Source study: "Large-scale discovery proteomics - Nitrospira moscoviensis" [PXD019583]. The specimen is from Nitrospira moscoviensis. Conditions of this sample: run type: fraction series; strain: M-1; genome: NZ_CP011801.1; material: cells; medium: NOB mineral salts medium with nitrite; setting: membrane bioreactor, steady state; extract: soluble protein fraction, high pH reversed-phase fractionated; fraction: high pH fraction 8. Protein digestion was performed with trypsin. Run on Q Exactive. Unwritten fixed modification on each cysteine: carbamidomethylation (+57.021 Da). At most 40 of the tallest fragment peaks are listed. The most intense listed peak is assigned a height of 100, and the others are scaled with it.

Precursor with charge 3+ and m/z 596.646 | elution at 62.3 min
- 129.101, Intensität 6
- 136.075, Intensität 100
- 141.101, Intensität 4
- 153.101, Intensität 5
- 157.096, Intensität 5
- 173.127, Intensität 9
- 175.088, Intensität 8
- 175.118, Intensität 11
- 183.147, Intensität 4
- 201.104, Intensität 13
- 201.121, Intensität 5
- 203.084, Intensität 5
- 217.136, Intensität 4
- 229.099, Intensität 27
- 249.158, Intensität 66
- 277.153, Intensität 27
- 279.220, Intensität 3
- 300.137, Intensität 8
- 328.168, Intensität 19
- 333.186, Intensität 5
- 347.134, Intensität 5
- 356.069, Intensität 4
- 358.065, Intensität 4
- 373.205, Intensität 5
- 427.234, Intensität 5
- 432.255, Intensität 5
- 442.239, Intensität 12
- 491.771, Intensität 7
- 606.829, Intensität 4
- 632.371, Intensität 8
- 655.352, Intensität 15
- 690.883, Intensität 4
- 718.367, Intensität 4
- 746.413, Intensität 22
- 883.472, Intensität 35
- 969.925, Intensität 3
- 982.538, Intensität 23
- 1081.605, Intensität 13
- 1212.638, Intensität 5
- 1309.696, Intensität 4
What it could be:
* YLMAPMVVHNSIVGTR - very high
Modified residues: none | Chemical formula: C79H130N22O21S2 | Calculated monoisotopic mass: 1786.9222 Da | Share of listed intensity explained: 91% | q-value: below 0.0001 | Protein's organism: Nitrospira moscoviensis | Precursor neutral mass: 1786.916 Da | Order not shown by the fragments: Y1-L2, M3-A4, S11-I12, G14-T15
Fragment annotation: 129.10 -> internal-VG-CO, 136.08 -> immonium Y, 157.10 -> internal-VG, 173.13 -> internal-SI-CO, 175.09 -> internal-MA-CO, 175.12 -> y1, 201.10 -> internal-PM-CO, 201.12 -> internal-SI, 203.08 -> internal-MA, 229.10 -> internal-PM, 249.16 -> a2, 277.15 -> b2, 300.14 -> internal-MAP, 328.17 -> internal-PMV, 333.19 -> y3, 427.23 -> internal-PMVV, 432.26 -> y4, 442.24 -> y8²⁺, 491.77 -> y9²⁺, 606.83 -> y11²⁺, 632.37 -> y6, 655.35 -> y12²⁺, 746.41 -> y7, 883.47 -> y8, 982.54 -> y9, 1081.61 -> y10, 1212.64 -> y11, 1309.70 -> y12